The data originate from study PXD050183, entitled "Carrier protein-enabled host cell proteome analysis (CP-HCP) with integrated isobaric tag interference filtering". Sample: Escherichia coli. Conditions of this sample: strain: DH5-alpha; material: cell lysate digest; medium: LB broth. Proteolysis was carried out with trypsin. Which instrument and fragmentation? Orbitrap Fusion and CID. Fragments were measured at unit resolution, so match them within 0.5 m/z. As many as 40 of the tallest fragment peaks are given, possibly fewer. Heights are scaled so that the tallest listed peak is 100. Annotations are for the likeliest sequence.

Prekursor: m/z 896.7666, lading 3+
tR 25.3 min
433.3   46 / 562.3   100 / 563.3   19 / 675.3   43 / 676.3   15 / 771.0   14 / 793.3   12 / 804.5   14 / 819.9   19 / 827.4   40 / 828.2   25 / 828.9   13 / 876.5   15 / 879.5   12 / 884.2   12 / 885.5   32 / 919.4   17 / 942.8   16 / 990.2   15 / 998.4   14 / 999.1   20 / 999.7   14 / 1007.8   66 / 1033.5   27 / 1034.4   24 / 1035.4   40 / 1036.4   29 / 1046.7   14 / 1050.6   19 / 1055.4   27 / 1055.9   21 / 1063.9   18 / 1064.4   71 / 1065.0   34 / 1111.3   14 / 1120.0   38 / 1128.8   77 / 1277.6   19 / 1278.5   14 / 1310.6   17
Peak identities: y2 +GK(+229.16) = 433.3; y3 +E = 562.3; y4 +I = 675.3; y5 +E = 804.5; y6 +D = 919.4; y7 +N = 1033.5; y10 +GGY = 1310.6; y13++ +NQT = 827.4; y14++ +I = 884.2; b7 = 793.3; b9 +EI = 1035.4; b11 +NQ = 1277.6; b16++ = 885.5; b17++ +D = 942.8; b18++ +E = 1007.8; b19++ +I = 1064.4; b20++ +E = 1128.8; b16-H2O++ = 876.5; b18-H2O++ = 998.4; y3 iso1 = 563.3; y4 iso1 = 676.3; b9 iso1 = 1036.4; b11 iso1 = 1278.5
Best candidate: DHAPLMQEINQTGGYNDEIEGK(+229.16) [99%]
Chemical formula: C111[13C]4H179N30[15N]O41S
Calculated mass: 2687.2700 Da
Explained intensity: 69%
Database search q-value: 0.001
Protein match: ATP synthase subunit alpha (atpA, P0ABB2)
Taxon: Escherichia coli
Order not shown by the fragments: D1-Q7, N10-Q11, G13-Y15, G21-K22